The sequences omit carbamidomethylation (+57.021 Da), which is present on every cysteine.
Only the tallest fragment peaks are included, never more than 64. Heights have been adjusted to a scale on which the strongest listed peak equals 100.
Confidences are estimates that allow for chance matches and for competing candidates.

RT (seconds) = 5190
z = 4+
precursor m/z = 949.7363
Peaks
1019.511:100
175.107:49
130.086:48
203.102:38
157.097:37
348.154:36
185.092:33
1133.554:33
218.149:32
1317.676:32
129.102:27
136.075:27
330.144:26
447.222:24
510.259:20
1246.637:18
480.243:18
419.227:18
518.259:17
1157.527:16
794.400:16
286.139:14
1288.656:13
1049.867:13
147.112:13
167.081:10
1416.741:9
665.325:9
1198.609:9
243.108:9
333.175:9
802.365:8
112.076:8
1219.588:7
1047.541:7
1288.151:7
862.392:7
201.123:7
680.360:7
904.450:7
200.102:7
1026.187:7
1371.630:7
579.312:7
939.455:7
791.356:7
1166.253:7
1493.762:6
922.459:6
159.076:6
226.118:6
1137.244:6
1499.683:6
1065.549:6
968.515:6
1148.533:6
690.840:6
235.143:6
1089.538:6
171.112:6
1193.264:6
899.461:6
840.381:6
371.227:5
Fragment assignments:
147.112 y1 +K
218.149 y2 +A
333.175 y3 +D
480.243 y4 +F
579.312 y5 +V
680.360 y6 +T
794.400 y7 +N
922.459 y8 +Q
1019.511 y9 +P
510.259 y9++
1133.554 y10 +N
1246.637 y11 +L
1317.676 y12 +A
1416.741 y13 +V
1026.187 y28+++
1049.867 y29+++ +A
1137.244 y31+++ +YV
1166.253 y32+++ +S
1198.609 y33+++ +P
203.102 b2 +TT
129.102 y1-H2O
130.086 y1-NH3
201.123 y2-NH3
904.450 y8-H2O
185.092 b2-H2O
175.107 a2
171.112 VA internal
226.118 PQ internal
243.108 NQ internal
286.139 TPS internal
330.144 PSY-H2O internal
348.154 PSY internal
419.227 VAFT internal
447.222 PSYV internal
518.259 PSYVA internal
665.325 PSYVAF internal
136.075 immonium Y
Call: TTPSYVAFTDTERLIGDAAKNQVALNPQNTVFDAK - 99%
Mods: none
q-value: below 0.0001
Protein's organism: Homo sapiens
Residues the ladder does not order: Y5-V6, F8-Q22

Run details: Species of origin: Homo sapiens. Conditions of this sample: strain: HEK293T; material: cells, streptavidin pull-down of biotinylated proteins; treatment: biotin; dose: 500 µM biotin; time: 3 h biotin labelling; medium: DMEM with 10% fetal bovine serum. Enzymatic digestion was performed using trypsin. Spectra were recorded on LTQ Orbitrap Velos using HCD fragmentation.